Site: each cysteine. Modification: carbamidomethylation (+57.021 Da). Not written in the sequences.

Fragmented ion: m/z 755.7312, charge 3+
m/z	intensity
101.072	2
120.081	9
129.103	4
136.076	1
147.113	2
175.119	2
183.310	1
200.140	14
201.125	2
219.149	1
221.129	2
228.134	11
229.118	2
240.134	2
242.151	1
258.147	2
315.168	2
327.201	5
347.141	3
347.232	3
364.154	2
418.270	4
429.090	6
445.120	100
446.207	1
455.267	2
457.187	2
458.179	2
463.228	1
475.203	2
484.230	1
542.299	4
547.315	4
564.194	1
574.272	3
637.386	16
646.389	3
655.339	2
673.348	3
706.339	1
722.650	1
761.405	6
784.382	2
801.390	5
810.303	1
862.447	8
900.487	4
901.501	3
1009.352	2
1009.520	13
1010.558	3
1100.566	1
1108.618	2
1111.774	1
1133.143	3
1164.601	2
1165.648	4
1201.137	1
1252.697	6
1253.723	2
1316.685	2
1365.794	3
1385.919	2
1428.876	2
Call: NLVQSMQVLSGVFTDVEASLK
Probability: 99%
Chemical formula: C99H165N25O33S
Calculated mass: 2264.1722 Da
Precursor error: -0.2 ppm
Intensity explained: 36%
Bonds covered: 14 of 20
Protein match: Tyrosine-protein phosphatase non-receptor type 23 (PTPN23, Q9H3S7)
Location: 437-457
Organism: Homo sapiens
Residues whose order the peaks leave open: N1-L2, M6-Q7, V8-S10, G11-V12, S19-L20
Explained peaks: 101.072 imm Q, 120.081 imm F, 129.103 y1-H2O, 147.113 y1, 200.140 a2, 201.125 y4-NH3 2+, 228.134 b2, 240.134 LSG-H2O internal, 258.147 LSG internal, 315.168 VQS internal, 327.201 b3, 347.141 QSM internal, 347.232 y3, 418.270 y4, 446.207 VQSM internal, 455.267 b4, 542.299 b5, 547.315 y5, 646.389 y6, 761.405 y7, 801.390 b7, 862.447 y8, 1009.520 y9, 1100.566 b10

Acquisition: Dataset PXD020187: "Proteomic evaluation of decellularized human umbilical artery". The sample was taken from Homo sapiens. The proteins were cleaved with trypsin. Instrument and fragmentation method: LTQ, HCD.